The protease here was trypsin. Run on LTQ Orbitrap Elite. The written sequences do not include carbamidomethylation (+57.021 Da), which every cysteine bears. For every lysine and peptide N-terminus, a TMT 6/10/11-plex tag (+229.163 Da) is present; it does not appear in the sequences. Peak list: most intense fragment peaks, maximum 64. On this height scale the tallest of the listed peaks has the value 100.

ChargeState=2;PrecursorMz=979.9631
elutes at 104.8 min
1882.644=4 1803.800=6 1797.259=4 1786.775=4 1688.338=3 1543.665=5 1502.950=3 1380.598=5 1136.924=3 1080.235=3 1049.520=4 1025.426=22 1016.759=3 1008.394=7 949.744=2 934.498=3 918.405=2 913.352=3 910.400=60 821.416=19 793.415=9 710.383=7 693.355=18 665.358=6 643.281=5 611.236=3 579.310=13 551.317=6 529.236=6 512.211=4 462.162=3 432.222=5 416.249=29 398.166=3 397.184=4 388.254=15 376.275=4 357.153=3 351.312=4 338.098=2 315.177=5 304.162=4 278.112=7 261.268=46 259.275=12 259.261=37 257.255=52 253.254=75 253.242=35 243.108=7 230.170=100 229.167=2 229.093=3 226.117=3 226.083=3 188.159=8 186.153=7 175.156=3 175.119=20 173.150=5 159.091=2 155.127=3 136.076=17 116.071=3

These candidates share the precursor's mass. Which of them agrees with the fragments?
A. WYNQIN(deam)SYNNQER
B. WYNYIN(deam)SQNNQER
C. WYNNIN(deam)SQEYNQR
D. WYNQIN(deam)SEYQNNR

WYNQIN(deam)SYNNQER, listed as A. Matches among the b and y ions: 13 for A, 8 for B, 6 for C and 11 for D.

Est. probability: 0.99
Ion assignments: immonium Y at 136.08 | immonium W at 159.09 | y1 at 175.12 | tag ion at 230.17 | y2 at 304.16 | internal-NNQ at 357.15 | a1 at 388.25 | b1 at 416.25 | y3 at 432.22 | y4-NH3 at 529.24 | a2 at 551.32 | b2 at 579.31 | y5-NH3 at 643.28 | a3 at 665.36 | b3 at 693.36 | a4 at 793.42 | b4 at 821.42 | y7 at 910.40 | b5 at 934.50 | y8-NH3 at 1008.39 | y8 at 1025.43 | b6 at 1049.52 | y11 at 1380.60 | y12 at 1543.67